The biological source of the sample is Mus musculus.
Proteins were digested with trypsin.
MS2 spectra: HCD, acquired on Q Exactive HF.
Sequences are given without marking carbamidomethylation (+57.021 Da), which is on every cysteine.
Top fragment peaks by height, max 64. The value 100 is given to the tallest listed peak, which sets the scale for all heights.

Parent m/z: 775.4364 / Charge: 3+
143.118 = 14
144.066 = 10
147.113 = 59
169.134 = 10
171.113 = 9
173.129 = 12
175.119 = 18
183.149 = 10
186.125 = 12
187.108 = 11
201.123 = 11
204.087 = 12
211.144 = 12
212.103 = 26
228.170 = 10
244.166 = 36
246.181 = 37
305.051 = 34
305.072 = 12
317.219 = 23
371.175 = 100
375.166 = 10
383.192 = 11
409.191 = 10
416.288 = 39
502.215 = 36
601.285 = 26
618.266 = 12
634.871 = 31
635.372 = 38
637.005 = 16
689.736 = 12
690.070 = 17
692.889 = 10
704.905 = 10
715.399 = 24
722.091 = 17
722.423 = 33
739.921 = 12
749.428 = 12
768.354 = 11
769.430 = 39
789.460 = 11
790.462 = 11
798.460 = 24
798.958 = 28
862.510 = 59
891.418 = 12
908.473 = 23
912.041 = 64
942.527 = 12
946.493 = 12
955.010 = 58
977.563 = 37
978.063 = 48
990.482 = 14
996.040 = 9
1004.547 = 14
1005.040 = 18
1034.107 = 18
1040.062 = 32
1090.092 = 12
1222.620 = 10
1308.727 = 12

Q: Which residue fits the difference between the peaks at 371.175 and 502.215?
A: The spacing of 131.040 matches methionine (M), whose residue mass is 131.040.

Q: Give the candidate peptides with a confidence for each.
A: CPLMVKVLDAVRGSPAVDVAVK - high

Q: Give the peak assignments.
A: y(1) (147.113); y(2) (246.181); y(3) (317.219); y(4) (416.288); y(10) (942.527); y(13)(2+) (634.871); y(17)(2+) (862.510); y(18)(2+) (912.041); y(19)(2+) (977.563); y(20)(2+) (1034.107); y(20)(3+) (689.736); y(21)(3+) (722.091); b(3) (371.175); b(4) (502.215); b(5) (601.285); b(18)(2+) (955.010); b(19)(2+) (1004.547); b(20)(2+) (1040.062); y(2)-H2O (228.170); y(15)-H2O(2+) (739.921); y(16)-H2O(2+) (789.460); b(18)-NH3(2+) (946.493); parent-H2O(3+) (769.430); internal AV-CO (143.118); internal AV (171.113); internal PL-CO (183.149); internal PL (211.144); internal PAVD (383.192); y(13)(2+) iso1 (635.372); y(20)(3+) iso1 (690.070); y(21)(3+) iso1 (722.423); y(19)(2+) iso1 (978.063); b(19)(2+) iso1 (1005.040)